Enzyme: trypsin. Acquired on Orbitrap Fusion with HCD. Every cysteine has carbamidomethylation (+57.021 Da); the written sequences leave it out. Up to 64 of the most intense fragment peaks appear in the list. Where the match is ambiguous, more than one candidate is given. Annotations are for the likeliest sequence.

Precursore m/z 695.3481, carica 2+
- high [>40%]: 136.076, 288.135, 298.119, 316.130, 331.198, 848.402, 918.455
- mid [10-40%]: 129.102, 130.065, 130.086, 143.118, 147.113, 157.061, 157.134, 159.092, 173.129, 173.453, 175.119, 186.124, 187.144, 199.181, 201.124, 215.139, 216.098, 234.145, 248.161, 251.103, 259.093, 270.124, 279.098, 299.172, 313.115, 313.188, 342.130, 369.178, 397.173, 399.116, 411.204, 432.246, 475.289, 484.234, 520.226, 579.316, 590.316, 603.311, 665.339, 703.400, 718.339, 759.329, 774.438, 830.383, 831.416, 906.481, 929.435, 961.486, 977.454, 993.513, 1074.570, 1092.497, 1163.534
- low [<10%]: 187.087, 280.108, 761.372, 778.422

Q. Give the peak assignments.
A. y(1) +K = 147.113 | y(2) +S = 234.145 | y(3) +P = 331.198 | y(4) +T = 432.246 | y(7) +EEA = 761.372 | y(8) +S = 848.402 | y(9) +L = 961.486 | y(10) +L = 1074.570 | b(2) +EW = 316.130 | y(1)-H2O = 129.102 | y(1)-NH3 = 130.086 | y(3)-H2O = 313.188 | b(2)-H2O = 298.119 | b(3)-H2O = 411.204 | a(2) = 288.135 | W immonium = 159.092

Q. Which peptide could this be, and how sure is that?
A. EWLLSEEATPSK (confident)

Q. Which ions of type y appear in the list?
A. y1, y2, y3, y4, y7, y8, y9 and y10.